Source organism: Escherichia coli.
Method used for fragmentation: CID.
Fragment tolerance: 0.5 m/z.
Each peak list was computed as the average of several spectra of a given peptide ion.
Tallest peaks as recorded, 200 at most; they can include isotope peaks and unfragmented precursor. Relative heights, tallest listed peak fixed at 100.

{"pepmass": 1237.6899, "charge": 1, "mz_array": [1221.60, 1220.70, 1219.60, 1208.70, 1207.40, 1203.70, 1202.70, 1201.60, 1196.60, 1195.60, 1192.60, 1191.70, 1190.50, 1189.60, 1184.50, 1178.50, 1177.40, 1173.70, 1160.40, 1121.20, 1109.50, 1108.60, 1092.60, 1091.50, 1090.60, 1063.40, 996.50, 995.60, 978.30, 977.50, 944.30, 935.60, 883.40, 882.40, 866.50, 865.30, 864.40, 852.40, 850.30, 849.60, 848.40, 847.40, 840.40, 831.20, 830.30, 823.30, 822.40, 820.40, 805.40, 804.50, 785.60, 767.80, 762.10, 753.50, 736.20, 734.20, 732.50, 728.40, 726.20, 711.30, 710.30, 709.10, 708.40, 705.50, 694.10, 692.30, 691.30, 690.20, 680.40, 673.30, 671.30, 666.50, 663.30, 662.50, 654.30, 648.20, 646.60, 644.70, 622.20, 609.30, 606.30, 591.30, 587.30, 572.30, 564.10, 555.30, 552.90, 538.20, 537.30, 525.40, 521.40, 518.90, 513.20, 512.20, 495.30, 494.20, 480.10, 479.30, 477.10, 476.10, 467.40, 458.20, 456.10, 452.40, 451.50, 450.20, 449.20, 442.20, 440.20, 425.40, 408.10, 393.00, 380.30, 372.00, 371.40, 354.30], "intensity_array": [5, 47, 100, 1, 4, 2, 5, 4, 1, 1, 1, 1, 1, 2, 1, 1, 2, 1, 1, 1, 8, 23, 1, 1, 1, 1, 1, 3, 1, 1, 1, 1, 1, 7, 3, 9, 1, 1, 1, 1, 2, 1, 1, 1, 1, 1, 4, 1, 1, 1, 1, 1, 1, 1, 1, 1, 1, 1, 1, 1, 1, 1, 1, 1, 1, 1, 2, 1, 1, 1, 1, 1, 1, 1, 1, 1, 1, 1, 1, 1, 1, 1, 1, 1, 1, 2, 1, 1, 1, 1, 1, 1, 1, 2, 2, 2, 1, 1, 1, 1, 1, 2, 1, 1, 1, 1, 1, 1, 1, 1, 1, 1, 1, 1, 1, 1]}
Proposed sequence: ELIPGGVNSPVR
Confidence: 90%
Modified residues: none
Molecular formula: C54H92N16O17
Bonds covered: 3 of 11
Organism: Escherichia coli
Order taken from the database: P4-R12
Fragment annotation:
ion	m/z
y9	882.40
y10	995.60
y11	1108.60
y9-17	865.30
parent-18	1219.60
y9 iso1	883.40
y10 iso1	996.50
y11 iso1	1109.50